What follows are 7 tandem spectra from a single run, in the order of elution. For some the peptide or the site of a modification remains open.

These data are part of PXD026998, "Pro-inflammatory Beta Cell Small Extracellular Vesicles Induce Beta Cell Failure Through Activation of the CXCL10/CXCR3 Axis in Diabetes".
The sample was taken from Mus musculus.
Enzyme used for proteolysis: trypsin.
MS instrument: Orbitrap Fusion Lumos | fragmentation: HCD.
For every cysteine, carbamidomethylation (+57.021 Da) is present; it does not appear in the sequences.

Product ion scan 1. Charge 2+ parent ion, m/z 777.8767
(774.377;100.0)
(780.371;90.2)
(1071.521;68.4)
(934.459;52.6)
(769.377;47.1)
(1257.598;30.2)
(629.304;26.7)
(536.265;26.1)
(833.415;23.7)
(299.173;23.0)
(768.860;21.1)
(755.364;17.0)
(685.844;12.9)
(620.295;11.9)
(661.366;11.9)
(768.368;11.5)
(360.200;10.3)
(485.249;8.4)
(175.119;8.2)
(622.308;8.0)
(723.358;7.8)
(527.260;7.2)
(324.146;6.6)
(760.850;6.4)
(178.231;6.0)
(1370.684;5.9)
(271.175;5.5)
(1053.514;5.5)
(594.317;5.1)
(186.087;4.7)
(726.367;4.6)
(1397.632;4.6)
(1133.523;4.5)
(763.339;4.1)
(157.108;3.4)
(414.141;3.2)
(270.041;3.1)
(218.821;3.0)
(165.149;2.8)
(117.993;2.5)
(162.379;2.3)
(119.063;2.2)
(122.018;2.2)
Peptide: RYTPFDPTSEGQR via the M+1 peak (prob. 80%)
Identified fragments: 774.377 y7+ | 780.371 b6+ | 768.860 prec-NH3++ | 768.368 prec-H2O++ | 360.200 y3+ | 175.119 y1+ | 1397.632 y12+ | 1133.523 y10+ | 763.339 b6-NH3+ | 157.108 y1-H2O+

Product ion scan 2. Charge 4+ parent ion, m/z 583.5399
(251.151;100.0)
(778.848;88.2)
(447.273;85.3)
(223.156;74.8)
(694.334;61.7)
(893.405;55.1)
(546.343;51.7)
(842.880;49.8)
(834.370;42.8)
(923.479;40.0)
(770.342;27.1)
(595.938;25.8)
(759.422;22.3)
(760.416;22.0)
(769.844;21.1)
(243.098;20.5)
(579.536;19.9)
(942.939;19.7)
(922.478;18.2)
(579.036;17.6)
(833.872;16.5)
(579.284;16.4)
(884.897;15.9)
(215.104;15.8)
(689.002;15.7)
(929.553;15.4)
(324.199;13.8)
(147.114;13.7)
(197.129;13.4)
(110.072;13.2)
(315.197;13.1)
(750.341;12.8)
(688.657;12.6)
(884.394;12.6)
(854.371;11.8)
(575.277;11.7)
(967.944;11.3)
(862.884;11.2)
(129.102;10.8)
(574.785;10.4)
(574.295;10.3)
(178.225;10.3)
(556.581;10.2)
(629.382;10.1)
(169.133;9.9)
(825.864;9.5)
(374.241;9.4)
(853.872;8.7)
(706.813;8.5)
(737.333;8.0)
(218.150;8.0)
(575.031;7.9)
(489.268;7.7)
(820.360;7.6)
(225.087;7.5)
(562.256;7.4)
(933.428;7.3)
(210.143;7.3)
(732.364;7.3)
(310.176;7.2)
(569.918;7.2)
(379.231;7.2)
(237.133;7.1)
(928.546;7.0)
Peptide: HIPVVTQGSNVQSLTQDDGVAK + a calcium ion in place of two protons (+37.947 Da) (site open) (prob. 90%)
Taxon: Bos taurus
Identified fragments: 251.151 b2+ | 778.848 y15++ | 447.273 b4+ | 223.156 a2+ | 893.405 y17++ | 546.343 b5+ | 842.880 y16++ | 834.370 y16-NH3++ | 770.342 y15-NH3++ | 769.844 y15-H2O++ | 579.536 prec-NH3++++ isotope | 942.939 y18++ | 579.036 prec-H2O++++ | 833.872 y16-H2O++ | 579.284 prec-NH3++++ | 884.897 y17-NH3++ | 324.199 b6++ | 147.114 y1+ | 197.129 internal-PV | 110.072 imm(H) | 315.197 b6-H2O++ | 750.341 y14++ | 884.394 y17-H2O++ | 129.102 y1-H2O+ | 629.382 b6-H2O+ | 169.133 internal-PV-CO | 374.241 y4+ | 218.150 y2+ | 489.268 y5+

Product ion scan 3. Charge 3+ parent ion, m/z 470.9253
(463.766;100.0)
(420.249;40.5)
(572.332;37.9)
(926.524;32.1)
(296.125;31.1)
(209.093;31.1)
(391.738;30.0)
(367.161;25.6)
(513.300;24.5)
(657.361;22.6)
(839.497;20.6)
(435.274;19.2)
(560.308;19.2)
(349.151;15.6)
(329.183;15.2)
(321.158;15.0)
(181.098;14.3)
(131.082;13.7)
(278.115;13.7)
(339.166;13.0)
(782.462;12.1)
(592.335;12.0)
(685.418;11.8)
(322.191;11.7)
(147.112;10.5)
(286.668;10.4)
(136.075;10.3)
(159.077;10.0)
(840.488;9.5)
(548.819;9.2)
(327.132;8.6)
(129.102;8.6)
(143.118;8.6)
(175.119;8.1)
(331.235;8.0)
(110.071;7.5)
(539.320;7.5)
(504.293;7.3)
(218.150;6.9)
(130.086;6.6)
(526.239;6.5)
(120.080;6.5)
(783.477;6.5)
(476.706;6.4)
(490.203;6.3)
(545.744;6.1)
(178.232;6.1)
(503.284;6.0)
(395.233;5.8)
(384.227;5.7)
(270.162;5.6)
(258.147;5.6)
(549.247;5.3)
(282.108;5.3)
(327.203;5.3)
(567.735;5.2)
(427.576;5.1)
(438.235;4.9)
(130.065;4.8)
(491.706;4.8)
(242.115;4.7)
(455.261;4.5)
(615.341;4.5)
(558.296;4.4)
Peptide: EPSAVSGPLHLFR via the M+1 peak (prob. 99%)
Formula: C64H100N18O18 | Theoretical neutral mass: 1408.7463 Da | Residues the ladder does not order: none
Identified fragments: 463.766 y8++ | 420.249 y7++ | 572.332 y4+ | 926.524 y8+ | 296.125 b3-H2O+ | 209.093 b2-H2O+ | 391.738 y6++ | 367.161 b4-H2O+ | 513.300 y9++ | 839.497 y7+ | 435.274 y3+ | 131.082 internal-SA-CO | 782.462 y6+ | 592.335 y11++ | 685.418 y5+ | 322.191 y2+ | 286.668 y4++ | 159.077 internal-SA | 548.819 y10++ | 175.119 y1+ | 110.071 imm(H) | 504.293 y9-H2O++ | 120.080 imm(F) | 258.147 internal-SAV | 427.576 y12+++ | 242.115 internal-SGP

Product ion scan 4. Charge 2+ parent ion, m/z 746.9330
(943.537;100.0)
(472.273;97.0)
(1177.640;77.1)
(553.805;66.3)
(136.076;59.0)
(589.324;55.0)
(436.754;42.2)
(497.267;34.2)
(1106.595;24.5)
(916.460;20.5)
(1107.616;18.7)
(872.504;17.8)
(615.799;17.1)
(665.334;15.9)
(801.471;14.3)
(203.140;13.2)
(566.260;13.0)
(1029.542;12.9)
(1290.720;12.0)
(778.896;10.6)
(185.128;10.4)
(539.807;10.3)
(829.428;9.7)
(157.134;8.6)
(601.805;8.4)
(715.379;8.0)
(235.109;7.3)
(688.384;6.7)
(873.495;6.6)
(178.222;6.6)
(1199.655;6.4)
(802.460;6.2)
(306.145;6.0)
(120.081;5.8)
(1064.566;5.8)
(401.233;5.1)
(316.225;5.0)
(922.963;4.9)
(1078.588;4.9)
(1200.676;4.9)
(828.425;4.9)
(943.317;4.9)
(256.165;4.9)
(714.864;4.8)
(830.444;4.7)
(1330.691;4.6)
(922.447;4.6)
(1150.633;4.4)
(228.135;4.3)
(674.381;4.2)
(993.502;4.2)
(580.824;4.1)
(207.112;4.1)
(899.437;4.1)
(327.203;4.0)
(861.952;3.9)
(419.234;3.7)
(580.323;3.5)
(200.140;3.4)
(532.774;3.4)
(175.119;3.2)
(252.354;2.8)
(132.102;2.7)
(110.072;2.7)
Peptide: RPYTVAIAAYALAL (prob. 99%)
Formula: C71H113N17O18 | Theoretical neutral mass: 1491.8449 Da | Taxon: Bos taurus | Residues the ladder does not order: R1-A6
Identified fragments: 943.537 b9+ | 472.273 b9++ | 1177.640 b11+ | 553.805 b10++ | 136.076 imm(Y) | 589.324 b11++ | 436.754 b8++ | 1106.595 b10+ | 872.504 b8+ | 801.471 b7+ | 203.140 y2+ | 1290.720 b12+ | 185.128 y2-H2O+ | 235.109 internal-AY | 688.384 b6+ | 306.145 internal-AAY | 401.233 b7++ | 316.225 y3+ | 256.165 internal-AIA | 580.824 b11-H2O++ isotope | 207.112 internal-AY-CO | 327.203 internal-AIAA | 580.323 b11-H2O++ | 132.102 y1+

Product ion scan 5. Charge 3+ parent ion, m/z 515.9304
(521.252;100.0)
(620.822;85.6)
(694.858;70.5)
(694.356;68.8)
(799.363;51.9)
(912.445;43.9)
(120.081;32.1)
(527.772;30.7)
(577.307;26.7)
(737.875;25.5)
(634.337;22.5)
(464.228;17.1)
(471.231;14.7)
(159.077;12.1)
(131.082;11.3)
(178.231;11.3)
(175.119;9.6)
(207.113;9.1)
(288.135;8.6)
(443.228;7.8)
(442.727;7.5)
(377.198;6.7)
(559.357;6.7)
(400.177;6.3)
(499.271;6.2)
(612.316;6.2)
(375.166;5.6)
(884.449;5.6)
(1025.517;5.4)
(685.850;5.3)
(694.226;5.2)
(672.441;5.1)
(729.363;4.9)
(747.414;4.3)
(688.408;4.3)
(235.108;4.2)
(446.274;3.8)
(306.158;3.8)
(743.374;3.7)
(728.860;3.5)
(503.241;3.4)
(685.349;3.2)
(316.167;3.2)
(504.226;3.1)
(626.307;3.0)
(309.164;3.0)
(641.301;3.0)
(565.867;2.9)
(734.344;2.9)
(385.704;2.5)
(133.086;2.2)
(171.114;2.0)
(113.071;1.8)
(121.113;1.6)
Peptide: ASFSVLGDILGSAMR and a sodium ion in place of a proton (+21.982 Da), position not fixed by the fragments (prob. 90%)
Taxon: Bos taurus
Identified fragments: 521.252 y5+ | 620.822 y12++ | 694.858 y13++ isotope | 694.356 y13++ | 799.363 b8+ | 912.445 b9+ | 120.081 imm(F) | 527.772 y10++ | 577.307 y11++ | 737.875 y14++ | 634.337 y6+ | 464.228 y4+ | 471.231 y9++ | 159.077 b2+ | 131.082 a2+ | 175.119 y1+ | 207.113 internal-SF-CO | 288.135 b3-H2O+ | 377.198 y3+ | 612.316 y12-NH3++ | 375.166 b4-H2O+ | 884.449 a9+ | 1025.517 b10+ | 685.850 y13-NH3++ | 729.363 y14-NH3++ | 747.414 y7+ | 235.108 internal-SF | 306.158 y2+ | 728.860 y14-H2O++ | 503.241 y5-H2O+ | 685.349 y13-H2O++ | 504.226 y5-NH3+ | 171.114 internal-LG

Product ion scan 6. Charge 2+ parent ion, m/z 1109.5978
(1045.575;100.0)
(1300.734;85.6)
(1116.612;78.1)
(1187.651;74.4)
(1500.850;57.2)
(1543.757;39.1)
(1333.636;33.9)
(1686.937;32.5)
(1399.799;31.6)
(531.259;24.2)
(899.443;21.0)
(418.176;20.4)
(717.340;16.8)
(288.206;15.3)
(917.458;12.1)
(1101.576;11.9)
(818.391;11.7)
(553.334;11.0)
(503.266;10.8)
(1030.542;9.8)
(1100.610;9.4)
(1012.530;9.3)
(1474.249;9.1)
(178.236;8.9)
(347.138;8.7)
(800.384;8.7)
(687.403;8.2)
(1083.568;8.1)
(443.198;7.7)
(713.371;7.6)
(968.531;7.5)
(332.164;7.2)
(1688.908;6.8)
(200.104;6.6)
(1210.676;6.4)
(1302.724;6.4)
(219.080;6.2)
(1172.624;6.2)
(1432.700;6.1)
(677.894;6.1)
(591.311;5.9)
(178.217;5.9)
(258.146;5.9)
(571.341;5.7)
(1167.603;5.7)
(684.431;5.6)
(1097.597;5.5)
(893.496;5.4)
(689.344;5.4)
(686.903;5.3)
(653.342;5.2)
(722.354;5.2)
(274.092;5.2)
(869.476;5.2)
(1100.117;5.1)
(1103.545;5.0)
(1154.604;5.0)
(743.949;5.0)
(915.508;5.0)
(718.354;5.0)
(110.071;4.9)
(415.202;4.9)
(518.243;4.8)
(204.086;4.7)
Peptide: AQM(ox)ALWTVLAAPLLMSTDLR via the M+1 peak (prob. 99%)
Formula: C99H165N25O28S2 | Theoretical neutral mass: 2216.1697 Da | Taxon: Mus musculus | Residues the ladder does not order: A1-Q2, P12-L14, S16-D18, L19-R20
Identified fragments: 1045.575 y9+ | 1300.734 y12+ | 1116.612 y10+ | 1187.651 y11+ | 1500.850 y14+ | 1686.937 y15+ | 1399.799 y13+ | 531.259 b5+ | 899.443 b8-H2O+ | 418.176 b4+ | 717.340 b6+ | 288.206 y2+ | 917.458 b8+ | 1101.576 b10+ | 818.391 b7+ | 503.266 a5+ | 1030.542 b9+ | 1012.530 b9-H2O+ | 347.138 b3+ | 800.384 b7-H2O+ | 1083.568 b10-H2O+ | 332.164 internal-M(ox)AL | 200.104 b2+ | 219.080 internal-M(ox)A | 1172.624 b11+ | 591.311 y5+ | 689.344 a6+ | 653.342 b6-CH4SO+ | 722.354 y6+ | 1154.604 b11-H2O+ | 518.243 internal-M(ox)ALW

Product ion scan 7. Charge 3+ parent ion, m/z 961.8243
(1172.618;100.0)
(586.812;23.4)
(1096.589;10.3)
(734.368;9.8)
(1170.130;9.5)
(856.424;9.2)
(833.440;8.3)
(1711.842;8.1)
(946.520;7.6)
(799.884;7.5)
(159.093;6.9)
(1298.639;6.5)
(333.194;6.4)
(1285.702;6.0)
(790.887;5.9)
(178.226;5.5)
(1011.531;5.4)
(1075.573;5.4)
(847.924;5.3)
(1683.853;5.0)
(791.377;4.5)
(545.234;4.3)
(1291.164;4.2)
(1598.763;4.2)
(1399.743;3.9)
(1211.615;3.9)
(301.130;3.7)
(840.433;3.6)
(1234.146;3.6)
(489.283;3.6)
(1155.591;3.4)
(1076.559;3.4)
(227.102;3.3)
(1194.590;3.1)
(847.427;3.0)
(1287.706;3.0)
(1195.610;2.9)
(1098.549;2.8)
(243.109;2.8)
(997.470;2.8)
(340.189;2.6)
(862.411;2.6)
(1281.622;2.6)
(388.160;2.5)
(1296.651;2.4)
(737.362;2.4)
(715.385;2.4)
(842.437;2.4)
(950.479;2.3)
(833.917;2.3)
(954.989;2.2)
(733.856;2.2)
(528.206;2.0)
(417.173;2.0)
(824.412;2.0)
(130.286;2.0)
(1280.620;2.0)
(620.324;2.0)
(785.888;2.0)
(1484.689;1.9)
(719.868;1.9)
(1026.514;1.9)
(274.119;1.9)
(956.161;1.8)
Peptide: not identified